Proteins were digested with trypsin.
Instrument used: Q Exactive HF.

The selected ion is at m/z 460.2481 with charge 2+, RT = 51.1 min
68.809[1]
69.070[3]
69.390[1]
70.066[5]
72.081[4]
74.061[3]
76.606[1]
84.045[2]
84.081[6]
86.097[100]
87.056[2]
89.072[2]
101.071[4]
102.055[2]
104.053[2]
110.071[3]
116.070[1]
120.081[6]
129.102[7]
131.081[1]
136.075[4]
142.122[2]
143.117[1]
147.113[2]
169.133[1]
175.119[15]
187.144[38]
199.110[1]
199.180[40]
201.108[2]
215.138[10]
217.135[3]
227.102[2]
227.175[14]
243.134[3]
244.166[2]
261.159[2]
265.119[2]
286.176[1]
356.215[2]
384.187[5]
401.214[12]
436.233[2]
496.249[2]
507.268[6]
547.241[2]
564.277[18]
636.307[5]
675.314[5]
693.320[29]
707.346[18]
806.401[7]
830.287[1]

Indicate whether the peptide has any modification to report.
No, none.

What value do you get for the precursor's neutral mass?
918.482 Da, i.e. (m/z − 1.00728) × 2.

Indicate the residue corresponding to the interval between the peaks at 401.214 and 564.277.
It works out to 163.063, which fits tyrosine (Y) (residue mass 163.063).

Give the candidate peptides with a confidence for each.
ILEYPER
Estimated probability: 99%

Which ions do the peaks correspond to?
70.066 -> imm P | 84.045 -> imm E-H2O | 86.097 -> imm L/I | 102.055 -> imm E | 136.075 -> imm Y | 175.119 -> y1 | 199.110 -> PE-CO internal | 199.180 -> a2 | 215.138 -> LE-CO internal | 227.102 -> PE internal | 227.175 -> b2 | 243.134 -> LE internal | 356.215 -> b3 | 384.187 -> y3-NH3 | 401.214 -> y3 | 564.277 -> y4 | 675.314 -> y5-H2O | 693.320 -> y5 | 806.401 -> y6

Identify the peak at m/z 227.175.
m/z 227.175 corresponds to b2, i.e. the first 2 residues (IL), charge 1+.

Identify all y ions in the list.
y1, y3, y4, y5 and y6.

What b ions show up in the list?
b2 and b3.

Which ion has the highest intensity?
At m/z 86.097 the ion is imm L/I, which denotes the immonium ion of leucine or isoleucine.